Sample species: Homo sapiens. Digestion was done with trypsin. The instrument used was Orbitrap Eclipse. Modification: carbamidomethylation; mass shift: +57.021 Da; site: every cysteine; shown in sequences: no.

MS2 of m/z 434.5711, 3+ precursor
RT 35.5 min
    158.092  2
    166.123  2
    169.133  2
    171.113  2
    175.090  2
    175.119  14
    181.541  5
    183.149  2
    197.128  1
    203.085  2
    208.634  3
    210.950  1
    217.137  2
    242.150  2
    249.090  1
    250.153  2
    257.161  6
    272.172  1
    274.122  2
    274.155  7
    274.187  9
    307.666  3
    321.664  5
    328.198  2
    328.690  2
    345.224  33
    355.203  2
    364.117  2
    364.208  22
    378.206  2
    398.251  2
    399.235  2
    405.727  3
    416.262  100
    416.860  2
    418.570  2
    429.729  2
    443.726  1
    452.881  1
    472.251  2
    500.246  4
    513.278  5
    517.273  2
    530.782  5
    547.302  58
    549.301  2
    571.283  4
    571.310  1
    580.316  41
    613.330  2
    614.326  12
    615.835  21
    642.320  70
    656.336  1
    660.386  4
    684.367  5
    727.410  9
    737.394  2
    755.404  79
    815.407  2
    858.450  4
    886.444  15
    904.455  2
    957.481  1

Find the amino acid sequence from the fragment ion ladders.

Precursor (3+) at m/z 434.5711: neutral mass 1300.691 Da.

y series from the C-terminal end, starting value H2O + H+ (19.018):
y1 175.119: +156.101 = R
y2 274.187: +99.068 = V
y3 345.224: +71.037 = A
y4 416.262: +71.038 = A
y5 547.302: +131.040 = M
y6 660.386: +113.084 = L/I
y8 904.455: +244.069 = perhaps D + E, or M(+15.99) + P (order unknown)
Spacing between the final y ion and MH+: 397.24 = residues not identified by this step

The b ions, taken from the N-terminus, build up from a proton (1.007):
b? 242.150: +241.143 = perhaps L/I + Q (order unknown)
b? 398.251: +156.101 = R
b? 513.278: +115.027 = D
b? 642.320: +129.042 = E
b? 755.404: +113.084 = L/I
b? 886.444: +131.040 = M
b? 957.481: +71.037 = A
Remaining mass between the last b ion and MH+ - H2O: 326.21 = residues not identified by this step

So far the sequence reads <241.143>RDELMAAVR, with masses in place of the unread parts. Read L as L or I.

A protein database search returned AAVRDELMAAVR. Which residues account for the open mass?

AAV accounts for the 241.143 gap (calc. 241.143).
Its calculated mass is 1300.692 Da, and the precursor gives 1300.691.

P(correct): 99%
Ion assignments:
158.092	y1-NH3
171.113	internal AV
175.090	internal MA-CO
175.119	y1
203.085	internal MA
208.634	y4++
242.150	b3
257.161	y2-NH3
274.122	internal MAA
274.155	y5++
274.187	y2
321.664	b6++
328.198	y3-NH3
345.224	y3
378.206	b7++
398.251	b4
399.235	y4-NH3
416.262	y4
443.726	b8++
500.246	internal VRDE
513.278	b5
530.782	y9++
547.302	y5
571.310	y10-H2O++
580.316	y10++
614.326	a6
615.835	y11++
642.320	b6
660.386	y6
727.410	a7
737.394	b7-H2O
755.404	b7
858.450	a8
886.444	b8
904.455	y8
957.481	b9